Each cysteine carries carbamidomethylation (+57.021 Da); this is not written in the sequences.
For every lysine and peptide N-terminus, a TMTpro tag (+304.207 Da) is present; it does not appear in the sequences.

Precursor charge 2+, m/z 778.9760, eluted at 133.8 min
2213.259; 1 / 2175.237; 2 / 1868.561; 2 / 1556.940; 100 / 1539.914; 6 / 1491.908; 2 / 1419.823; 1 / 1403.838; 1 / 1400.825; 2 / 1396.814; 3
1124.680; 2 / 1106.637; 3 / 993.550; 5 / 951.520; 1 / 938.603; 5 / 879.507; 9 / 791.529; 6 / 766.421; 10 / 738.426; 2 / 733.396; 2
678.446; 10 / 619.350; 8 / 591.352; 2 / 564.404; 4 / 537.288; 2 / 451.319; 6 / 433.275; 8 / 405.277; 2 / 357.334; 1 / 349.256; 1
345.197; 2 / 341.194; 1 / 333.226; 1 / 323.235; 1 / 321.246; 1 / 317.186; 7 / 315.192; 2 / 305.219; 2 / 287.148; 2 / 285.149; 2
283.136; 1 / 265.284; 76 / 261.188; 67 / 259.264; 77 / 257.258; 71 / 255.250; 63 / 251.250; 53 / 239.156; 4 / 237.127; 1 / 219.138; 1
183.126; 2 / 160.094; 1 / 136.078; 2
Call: QWFINIK - 0.90
Precursor error: +0.2 ppm | Share of listed intensity explained: 28% | Cleavages seen: 6 of 6 | Stretches of unproven order: none
Peaks accounted for:
ion	m/z
p	1556.94
y3	678.45
b3	766.42
b4	879.51
b1	433.28
b2	619.35
y1	451.32
y4	791.53
b5	993.55
y5	938.60
y2	564.40
b6	1106.64
a2	591.35
a3	738.43
a1	405.28
y6	1124.68

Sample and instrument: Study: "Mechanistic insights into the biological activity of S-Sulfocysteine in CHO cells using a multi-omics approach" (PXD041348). The sample was sourced from Cricetulus griseus. Sample details: run type: fraction series; strain: CHO-K1 GS; material: cells; extract: tryptic peptides, high pH reversed-phase fraction; fraction: fraction 4. Enzyme: trypsin. MS/MS acquired on timsTOF Pro.